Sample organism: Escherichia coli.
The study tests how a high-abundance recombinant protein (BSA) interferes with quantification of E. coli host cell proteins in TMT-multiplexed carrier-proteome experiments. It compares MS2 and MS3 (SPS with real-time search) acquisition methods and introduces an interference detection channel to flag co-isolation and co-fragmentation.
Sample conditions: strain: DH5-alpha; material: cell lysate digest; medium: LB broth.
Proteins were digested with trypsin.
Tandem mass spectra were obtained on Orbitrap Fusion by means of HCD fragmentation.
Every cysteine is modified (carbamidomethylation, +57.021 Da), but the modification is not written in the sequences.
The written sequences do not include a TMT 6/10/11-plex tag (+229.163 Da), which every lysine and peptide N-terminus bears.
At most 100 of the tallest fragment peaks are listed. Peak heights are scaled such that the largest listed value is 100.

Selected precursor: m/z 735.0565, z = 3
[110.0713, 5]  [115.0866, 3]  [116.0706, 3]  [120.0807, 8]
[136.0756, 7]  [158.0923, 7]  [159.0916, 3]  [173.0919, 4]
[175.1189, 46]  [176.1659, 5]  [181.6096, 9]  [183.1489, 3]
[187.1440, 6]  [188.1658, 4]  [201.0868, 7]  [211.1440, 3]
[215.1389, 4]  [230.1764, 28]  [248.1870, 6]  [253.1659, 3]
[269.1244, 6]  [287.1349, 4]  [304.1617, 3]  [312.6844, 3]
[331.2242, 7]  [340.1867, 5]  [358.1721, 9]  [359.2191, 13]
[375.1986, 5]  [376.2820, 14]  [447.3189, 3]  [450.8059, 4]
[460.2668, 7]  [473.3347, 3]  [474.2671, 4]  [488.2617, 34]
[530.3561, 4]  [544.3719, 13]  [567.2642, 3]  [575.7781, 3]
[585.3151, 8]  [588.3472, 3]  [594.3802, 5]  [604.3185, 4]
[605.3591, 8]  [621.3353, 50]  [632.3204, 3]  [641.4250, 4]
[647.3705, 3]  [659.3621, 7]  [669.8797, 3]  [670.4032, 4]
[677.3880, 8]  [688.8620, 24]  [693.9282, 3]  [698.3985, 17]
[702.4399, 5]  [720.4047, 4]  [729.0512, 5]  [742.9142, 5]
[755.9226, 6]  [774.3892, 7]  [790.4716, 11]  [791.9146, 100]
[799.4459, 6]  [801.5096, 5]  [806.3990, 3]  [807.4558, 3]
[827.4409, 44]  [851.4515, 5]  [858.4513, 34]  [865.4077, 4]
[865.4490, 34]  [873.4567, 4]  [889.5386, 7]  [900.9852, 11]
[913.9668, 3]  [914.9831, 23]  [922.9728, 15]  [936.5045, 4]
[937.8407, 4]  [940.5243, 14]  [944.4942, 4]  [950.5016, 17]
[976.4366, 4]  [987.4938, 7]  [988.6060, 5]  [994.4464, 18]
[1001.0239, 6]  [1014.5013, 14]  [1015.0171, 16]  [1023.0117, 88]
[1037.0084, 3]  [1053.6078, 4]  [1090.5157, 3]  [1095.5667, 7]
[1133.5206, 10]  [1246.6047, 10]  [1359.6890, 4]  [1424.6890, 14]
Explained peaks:
120.0807	imm F
158.0923	y(1)-NH3
173.0919	AE-CO internal
175.1189	y(1)
183.1489	PL-CO internal
201.0868	AE internal
211.1440	PL internal
287.1349	y(2)-NH3
304.1617	y(2)
331.2242	a(1)
340.1867	EPL internal
358.1721	y(3)-NH3
359.2191	b(1)
375.1986	y(3)
460.2668	a(2)
474.2671	y(4)
488.2617	b(2)
567.2642	y(9)-NH3++
575.7781	y(9)++
585.3151	b(3)
604.3185	y(5)-NH3
605.3591	b(8)++
621.3353	y(5)
632.3204	y(10)++
669.8797	b(9)++
670.4032	a(4)
688.8620	y(11)++
698.3985	b(4)
729.0512	precursor-H2O+++
791.9146	b(11)++
799.4459	a(5)
827.4409	b(5)
858.4513	y(14)++
865.4077	y(7)
865.4490	b(12)++
913.9668	y(15)-H2O++
914.9831	b(13)++
922.9728	y(15)++
940.5243	b(6)
950.5016	b(14)++
976.4366	y(8)-H2O
994.4464	y(8)
1015.0171	b(15)++
1053.6078	b(7)
1133.5206	y(9)-NH3
1246.6047	y(10)-NH3
1359.6890	y(11)-NH3
Peptide candidates:
#1 EEPLEILREEDFVAER, 0.99
Formula: C94[13C]4H156N23[15N]O33 | Calculated monoisotopic mass: 2202.1371 Da | Mass error: +4.8 ppm | Cleavages seen: 14 of 15 | From protein: Glutamate--cysteine ligase (gshA, Q8X900) | Protein's organism: Escherichia coli | Precursor neutral mass: 2202.148 Da | Order not fixed by the main ion series: E10-D11
Probable second peptide in the scan: LGYNLVVLDSQNNPAK (3+, m/z 735.09): b(4) 677.3880, b(5) 790.4716, b(6) 889.5386, b(7) 988.6060